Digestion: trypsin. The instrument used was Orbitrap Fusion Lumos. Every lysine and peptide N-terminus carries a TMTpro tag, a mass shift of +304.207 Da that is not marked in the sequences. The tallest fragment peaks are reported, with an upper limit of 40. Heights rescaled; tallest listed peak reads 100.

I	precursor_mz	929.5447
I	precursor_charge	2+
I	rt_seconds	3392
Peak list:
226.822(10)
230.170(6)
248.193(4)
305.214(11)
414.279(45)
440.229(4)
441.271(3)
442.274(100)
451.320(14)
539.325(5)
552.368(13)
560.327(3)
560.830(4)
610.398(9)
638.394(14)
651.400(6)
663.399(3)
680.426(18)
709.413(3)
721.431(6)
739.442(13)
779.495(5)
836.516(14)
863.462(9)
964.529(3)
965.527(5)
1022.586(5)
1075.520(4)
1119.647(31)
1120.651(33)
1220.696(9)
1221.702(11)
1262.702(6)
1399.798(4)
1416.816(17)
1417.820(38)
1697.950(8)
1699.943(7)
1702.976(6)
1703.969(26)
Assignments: tag ion (305.214), a_1 (414.279), int. PWGV (440.229), b_1 (442.274), y_1 (451.320), b_2 (539.325), y_2 (552.368), y_7(2+) (560.327), y_7(2+) isotope (560.830), a_3 (610.398), b_3 (638.394), y_3-NH3 (663.399), y_3 (680.426), b_4-H2O (721.431), b_4 (739.442), y_4 (779.495), y_5 (836.516), y_7 (1119.647), y_7 isotope (1120.651), y_8 (1220.696), y_8 isotope (1221.702), y_10-NH3 (1399.798), y_10 (1416.816)
What it could be:
  HPVTPWGVQTK (prob. 0.99)
Share of listed intensity explained: 72%
Backbone bonds with an ion: 9 of 10
Measured neutral mass: 1857.075 Da
Order taken from the database: P5-W6